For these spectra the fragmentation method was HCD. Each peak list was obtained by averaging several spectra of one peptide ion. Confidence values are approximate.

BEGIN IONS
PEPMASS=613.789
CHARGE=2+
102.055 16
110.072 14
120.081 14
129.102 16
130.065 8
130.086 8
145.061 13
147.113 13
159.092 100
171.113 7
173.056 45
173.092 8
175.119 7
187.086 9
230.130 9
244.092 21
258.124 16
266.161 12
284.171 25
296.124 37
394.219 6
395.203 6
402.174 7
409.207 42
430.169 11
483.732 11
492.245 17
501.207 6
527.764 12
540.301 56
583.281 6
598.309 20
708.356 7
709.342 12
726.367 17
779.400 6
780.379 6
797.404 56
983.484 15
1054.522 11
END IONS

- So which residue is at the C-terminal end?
  Lysine (K).

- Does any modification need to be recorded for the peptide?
  Yes; carbamylation on the N-terminus.

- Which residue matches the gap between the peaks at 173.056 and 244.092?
  Here the gap is 71.036, a match for alanine (A) with its residue mass of 71.037.

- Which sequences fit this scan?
  [+43.0058]-EAWAQWQHK
Confidence: 0.99

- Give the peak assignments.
  * 102.055 = imm. E
* 110.072 = imm. H
* 129.102 = y(1)-H2O
* 130.086 = y(1)-NH3
* 145.061 = a(1)
* 147.113 = y(1)
* 159.092 = imm. W
* 173.056 = b(1)
* 230.130 = internal AW-CO
* 244.092 = b(2)
* 258.124 = internal AW
* 266.161 = y(2)-H2O
* 284.171 = y(2)
* 394.219 = y(3)-H2O
* 395.203 = y(3)-NH3
* 402.174 = a(3)
* 430.169 = b(3)
* 483.732 = y(7)-NH3²⁺
* 492.245 = y(7)²⁺
* 501.207 = b(4)
* 527.764 = y(8)²⁺
* 598.309 = y(4)
* 709.342 = y(5)-NH3
* 726.367 = y(5)
* 780.379 = y(6)-NH3
* 797.404 = y(6)
* 983.484 = y(7)
* 1054.522 = y(8)

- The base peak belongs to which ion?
  Peak at m/z 159.092, assigned imm. W: the immonium ion of tryptophan.

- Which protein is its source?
  Probable Fe(2+)-trafficking protein (yggX, P0A8P3), residues 37 to 45.

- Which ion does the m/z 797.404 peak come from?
  m/z 797.404 is y(6): the last 6 residues (AQWQHK), charge 1+.